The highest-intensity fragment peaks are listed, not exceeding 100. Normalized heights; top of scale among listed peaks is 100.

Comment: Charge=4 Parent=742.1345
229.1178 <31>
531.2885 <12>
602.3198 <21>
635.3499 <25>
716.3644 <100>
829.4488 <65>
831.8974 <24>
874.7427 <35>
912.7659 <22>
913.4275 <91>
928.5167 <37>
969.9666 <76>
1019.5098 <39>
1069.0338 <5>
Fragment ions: 531.2885 -> y4, 602.3198 -> y5 +A, 716.3644 -> y6 +N, 829.4488 -> y7 +I, 928.5167 -> y8 +V, 831.8974 -> b15^2, 913.4275 -> b16^2 +Y, 969.9666 -> b17^2 +I, 1019.5098 -> b18^2 +V, 1069.0338 -> b19^2 +V
Top candidate: GKHKPEYTPHVDTGDYIVVINAEQVR
Reliability: 90%
Mods: none | Share of listed intensity explained: 81% | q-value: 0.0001 | Protein: Large ribosomal subunit protein uL13 (rplM, Q88N97) | Position in protein: 38-63 | Taxon: Pseudomonas putida | Neutral mass: 2964.509 Da

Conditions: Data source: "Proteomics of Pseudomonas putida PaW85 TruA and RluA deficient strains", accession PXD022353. Derived from Pseudomonas putida KT2440. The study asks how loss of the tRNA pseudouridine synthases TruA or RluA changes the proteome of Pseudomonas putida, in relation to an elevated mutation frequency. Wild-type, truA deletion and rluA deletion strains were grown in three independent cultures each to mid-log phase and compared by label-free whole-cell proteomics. Conditions of this sample: strain: PaW85 (KT2440 isogenic); material: whole cells; genotype: rluA deletion; medium: M9 glucose + casamino acids; time: mid-log phase. Enzymatic digestion was performed using trypsin. Spectra from LTQ Orbitrap XL.